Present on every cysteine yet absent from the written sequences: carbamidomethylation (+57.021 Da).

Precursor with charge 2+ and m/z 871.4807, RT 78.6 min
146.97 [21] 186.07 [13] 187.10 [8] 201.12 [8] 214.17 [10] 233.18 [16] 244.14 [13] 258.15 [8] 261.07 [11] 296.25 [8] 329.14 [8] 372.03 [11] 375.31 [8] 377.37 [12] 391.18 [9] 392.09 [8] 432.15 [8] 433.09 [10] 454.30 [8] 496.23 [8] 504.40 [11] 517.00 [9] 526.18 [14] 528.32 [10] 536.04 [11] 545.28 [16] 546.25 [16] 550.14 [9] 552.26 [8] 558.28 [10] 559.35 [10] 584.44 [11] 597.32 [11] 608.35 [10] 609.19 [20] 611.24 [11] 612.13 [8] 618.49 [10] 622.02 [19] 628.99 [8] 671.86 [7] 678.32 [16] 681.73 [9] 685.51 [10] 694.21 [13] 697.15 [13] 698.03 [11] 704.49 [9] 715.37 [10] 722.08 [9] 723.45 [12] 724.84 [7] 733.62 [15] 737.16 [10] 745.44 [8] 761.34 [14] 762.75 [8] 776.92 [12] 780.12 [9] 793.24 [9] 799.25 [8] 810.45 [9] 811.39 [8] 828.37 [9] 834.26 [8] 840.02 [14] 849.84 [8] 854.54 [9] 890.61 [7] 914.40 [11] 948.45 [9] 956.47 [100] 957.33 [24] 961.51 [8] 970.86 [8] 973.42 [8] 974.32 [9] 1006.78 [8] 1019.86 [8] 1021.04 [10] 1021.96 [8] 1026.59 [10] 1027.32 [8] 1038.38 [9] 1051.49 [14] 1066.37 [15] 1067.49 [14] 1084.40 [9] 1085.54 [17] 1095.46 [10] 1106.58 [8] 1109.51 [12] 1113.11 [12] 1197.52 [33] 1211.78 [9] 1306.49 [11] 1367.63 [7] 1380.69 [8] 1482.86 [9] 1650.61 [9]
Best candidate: M[Oxidation]INGLLQPDSGQVLIK
P(correct): 99%
Modifications: oxidation on M1 | Theoretical neutral mass: 1740.9444 Da | Precursor mass error: +1.4 ppm | Intensity explained: 25% | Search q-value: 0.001 | Species: Filifactor alocis | Precursor neutral mass: 1740.947 Da | Order taken from the database: M1-I2, P8-S10, G11-L14
Matched peaks:
m/z 146.97: y1+
m/z 233.18: a2+
m/z 261.07: b2+
m/z 375.31: b3+
m/z 432.15: b4+
m/z 454.30: y4-H2O+
m/z 528.32: b5-NH3+
m/z 545.28: b5+
m/z 956.47: y9+
m/z 957.33: y9+ isotope
m/z 1084.40: y10+
m/z 1085.54: b10+
m/z 1197.52: y11+
m/z 1367.63: y13+
m/z 1482.86: b14+

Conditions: Origin (species): Filifactor alocis. The sample: material: cells; medium: fastidious anaerobe agar; time: 3 days; extract: tryptic digest (PreOmics iST). Enzyme used for proteolysis: trypsin. The measurements used Orbitrap Fusion as the mass spectrometer and HCD for fragmentation. MS2 resolution: low (0.5 m/z tolerance).